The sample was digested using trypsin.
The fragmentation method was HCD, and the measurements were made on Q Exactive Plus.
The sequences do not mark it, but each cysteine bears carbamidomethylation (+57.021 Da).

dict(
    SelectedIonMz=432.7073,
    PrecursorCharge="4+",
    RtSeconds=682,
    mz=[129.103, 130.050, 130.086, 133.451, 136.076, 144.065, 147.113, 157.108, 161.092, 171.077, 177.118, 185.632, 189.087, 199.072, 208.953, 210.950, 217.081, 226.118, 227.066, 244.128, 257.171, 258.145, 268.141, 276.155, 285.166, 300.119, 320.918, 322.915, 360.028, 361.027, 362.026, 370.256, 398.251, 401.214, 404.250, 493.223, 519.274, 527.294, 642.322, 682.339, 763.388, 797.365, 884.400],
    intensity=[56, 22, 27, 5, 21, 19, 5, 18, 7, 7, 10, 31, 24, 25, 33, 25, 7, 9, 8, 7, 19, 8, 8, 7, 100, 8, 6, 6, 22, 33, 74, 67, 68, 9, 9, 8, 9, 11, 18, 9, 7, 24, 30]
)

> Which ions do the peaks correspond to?
147.113 → y1 +K
276.155 → y2 +E
404.250 → y3 +K
519.274 → y4 +D
682.339 → y5 +Y
797.365 → y6 +D
884.400 → y7 +S
493.223 → y8++ +T
285.166 → b2 +RQ
398.251 → b3 +I
527.294 → b4 +E
642.322 → b5 +D
129.103 → y1-H2O
130.086 → y1-NH3
258.145 → y2-H2O
268.141 → b2-NH3
257.171 → a2
370.256 → a3
161.092 → internal TS-CO
171.077 → internal TS-H2O
189.087 → internal TS
199.072 → internal DT-H2O
217.081 → internal DT
244.128 → internal DK
136.076 → imm. Y

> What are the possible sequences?
1. RQIEDTTSDYDKEK (secure)

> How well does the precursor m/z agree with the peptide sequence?
Calculation gives m/z 432.7075, hence an error of -0.5 ppm.

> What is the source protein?
Chaperonin GroEL (groEL, B8H163), residues 351 to 364.

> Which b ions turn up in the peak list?
b2, b3, b4 and b5.

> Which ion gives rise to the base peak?
The peak at m/z 285.166 is the ion b2, which here means the first 2 residues (RQ), charge 1+.